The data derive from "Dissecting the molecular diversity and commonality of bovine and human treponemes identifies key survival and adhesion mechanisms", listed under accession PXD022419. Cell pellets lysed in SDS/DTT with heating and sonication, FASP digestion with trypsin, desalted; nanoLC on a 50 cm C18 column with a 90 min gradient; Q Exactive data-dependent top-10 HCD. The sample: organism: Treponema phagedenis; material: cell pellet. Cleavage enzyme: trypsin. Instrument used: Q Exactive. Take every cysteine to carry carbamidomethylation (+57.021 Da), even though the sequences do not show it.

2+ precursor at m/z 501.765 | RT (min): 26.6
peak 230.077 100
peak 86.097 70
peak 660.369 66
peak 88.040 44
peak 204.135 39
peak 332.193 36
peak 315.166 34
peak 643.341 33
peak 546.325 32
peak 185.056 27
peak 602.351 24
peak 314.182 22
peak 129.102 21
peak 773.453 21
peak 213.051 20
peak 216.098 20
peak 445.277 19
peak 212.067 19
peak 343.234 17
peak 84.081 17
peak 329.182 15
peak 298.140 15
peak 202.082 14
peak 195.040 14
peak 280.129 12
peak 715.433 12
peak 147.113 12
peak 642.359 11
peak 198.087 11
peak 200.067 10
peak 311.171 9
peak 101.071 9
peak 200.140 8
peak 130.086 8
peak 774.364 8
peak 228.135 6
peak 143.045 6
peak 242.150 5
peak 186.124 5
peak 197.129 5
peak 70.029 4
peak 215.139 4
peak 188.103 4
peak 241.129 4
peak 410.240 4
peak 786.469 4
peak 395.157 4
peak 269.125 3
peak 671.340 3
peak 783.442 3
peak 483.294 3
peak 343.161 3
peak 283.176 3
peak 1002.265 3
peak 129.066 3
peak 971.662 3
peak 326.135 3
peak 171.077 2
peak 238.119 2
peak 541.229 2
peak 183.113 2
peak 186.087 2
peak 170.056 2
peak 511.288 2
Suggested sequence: DNINTLQGK
Confidence in the match: near certain, 99%
PTMs: none
Theoretical neutral mass: 1001.5142 Da
Share of listed intensity explained: 79%
Bonds covered: 7 of 8
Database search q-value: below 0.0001
Neutral mass: 1001.515 Da
Fragment annotation: 147.113: y(1) | 204.135: y(2) | 332.193: y(3) | 445.277: y(4) | 546.325: y(5) | 660.369: y(6) | 773.453: y(7) | 230.077: b(2) | 343.161: b(3) | 671.340: b(6) | 129.102: y(1)-H2O | 130.086: y(1)-NH3 | 186.124: y(2)-H2O | 314.182: y(3)-H2O | 642.359: y(6)-H2O | 643.341: y(6)-NH3 | 212.067: b(2)-H2O | 213.051: b(2)-NH3 | 326.135: b(3)-NH3 | 541.229: b(5)-NH3 | 88.040: a(1) | 202.082: a(2) | 315.166: a(3) | 186.087: int. QG | 188.103: int. NT-CO | 197.129: int. TL-H2O | 198.087: int. NT-H2O | 200.140: int. NI-CO | 215.139: int. TL | 216.098: int. NT | 228.135: int. NI | 242.150: int. LQ | 311.171: int. INT-H2O | 329.182: int. INT | 84.081: Imm-K-NH3 | 86.097: Imm-L/I | 101.071: Imm-Q